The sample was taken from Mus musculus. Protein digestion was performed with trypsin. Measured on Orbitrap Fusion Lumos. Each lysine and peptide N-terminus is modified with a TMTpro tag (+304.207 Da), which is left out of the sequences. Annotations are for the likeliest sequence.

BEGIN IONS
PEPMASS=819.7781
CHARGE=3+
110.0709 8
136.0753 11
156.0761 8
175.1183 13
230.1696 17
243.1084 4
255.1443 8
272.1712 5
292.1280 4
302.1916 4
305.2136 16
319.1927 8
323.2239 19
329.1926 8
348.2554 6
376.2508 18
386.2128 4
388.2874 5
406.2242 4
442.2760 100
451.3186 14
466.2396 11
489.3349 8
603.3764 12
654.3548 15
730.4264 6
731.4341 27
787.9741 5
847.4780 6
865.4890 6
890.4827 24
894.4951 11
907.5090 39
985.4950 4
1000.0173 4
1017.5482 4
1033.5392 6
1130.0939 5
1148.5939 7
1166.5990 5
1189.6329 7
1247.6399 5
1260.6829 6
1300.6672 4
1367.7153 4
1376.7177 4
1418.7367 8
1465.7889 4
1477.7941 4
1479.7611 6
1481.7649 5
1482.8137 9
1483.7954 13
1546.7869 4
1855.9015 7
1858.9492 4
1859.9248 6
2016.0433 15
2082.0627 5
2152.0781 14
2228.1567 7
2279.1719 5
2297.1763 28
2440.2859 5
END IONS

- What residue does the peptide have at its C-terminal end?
  It is arginine (R).

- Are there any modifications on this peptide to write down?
  No, there is none to report.

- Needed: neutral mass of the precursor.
  In daltons, 2456.312, from (m/z − 1.00728) × 3.

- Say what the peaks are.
  * 442.2760 = y4
* 907.5090 = y8
* 731.4341 = b4
* 890.4827 = y8-NH3
* 376.2508 = b1
* 305.2136 = intact tag
* 2016.0433 = b15
* 654.3548 = y6
* 175.1183 = y1
* 603.3764 = b3
* 136.0753 = immonium Y
* 466.2396 = internal-PRPD
* 894.4951 = b5
* 1418.7367 = y13-NH3
* 329.1926 = y3
* 489.3349 = b2
* 255.1443 = y2-NH3
* 1189.6329 = y11-NH3
* 348.2554 = a1
* 2082.0627 = y18
* 272.1712 = y2
* 243.1084 = internal-NQ
* 292.1280 = internal-QY
* 1000.0173 = b15-NH3 2+
* 1546.7869 = y14-NH3

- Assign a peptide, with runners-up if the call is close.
  #1 ALNQYQTQLGEPRPDLGPR (prob. 99%)

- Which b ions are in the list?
  b1, b2, b3, b4, b5 and b15.

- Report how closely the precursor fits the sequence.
  m/z (calc) = 819.7772; error = +1.1 ppm.

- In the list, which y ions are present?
  y1, y2, y3, y4, y6, y8 and y18.

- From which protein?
  Prolyl 3-hydroxylase 3 (P3h3, Q8CG70), residues 351 to 369.